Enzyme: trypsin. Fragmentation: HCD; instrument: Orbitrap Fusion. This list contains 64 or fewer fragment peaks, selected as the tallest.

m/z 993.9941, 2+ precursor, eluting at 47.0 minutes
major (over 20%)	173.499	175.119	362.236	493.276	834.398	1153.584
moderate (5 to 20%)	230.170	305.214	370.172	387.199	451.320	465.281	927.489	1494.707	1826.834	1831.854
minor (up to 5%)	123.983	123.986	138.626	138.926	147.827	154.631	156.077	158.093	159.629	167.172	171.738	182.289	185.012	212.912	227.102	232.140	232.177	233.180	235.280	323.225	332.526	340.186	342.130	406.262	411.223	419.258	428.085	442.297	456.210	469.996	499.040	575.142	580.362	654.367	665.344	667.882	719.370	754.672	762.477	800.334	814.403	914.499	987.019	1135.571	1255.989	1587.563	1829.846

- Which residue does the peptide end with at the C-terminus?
  R, that is, arginine.

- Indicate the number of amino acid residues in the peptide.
  It has 15 residues.

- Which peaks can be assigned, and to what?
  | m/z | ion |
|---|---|
| 175.119 | y1 +R |
| 387.199 | y3 +PD |
| 814.403 | y7 |
| 927.489 | y8 +L |
| 1153.584 | y10 +PE |
| 1494.707 | y13 +PED |
| 362.236 | b1 +(tmtpro)-G |
| 493.276 | b2 +M |
| 719.370 | b4 +PE |
| 834.398 | b5 +D |
| 158.093 | y1-NH3 |
| 370.172 | y3-NH3 |
| 1135.571 | y10-H2O |
| 465.281 | a2 |
| 227.102 | PE internal |
| 340.186 | PEL internal |
| 342.130 | PED internal |
| 411.223 | PELA internal |
| 305.214 | cleaved tag |

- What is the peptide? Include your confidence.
  (tmtpro)-GMPEDPELAVQEPDR, 0.99

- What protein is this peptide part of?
  Solute carrier family 25 member 44 (Slc25a44, A6J675), residues 4 to 18.

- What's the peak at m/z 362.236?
  m/z 362.236 corresponds to b1, i.e. the first residue (G), charge 1+.

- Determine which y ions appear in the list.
  y1, y3, y7, y8, y10 and y13.

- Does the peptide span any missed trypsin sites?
  Count: 0.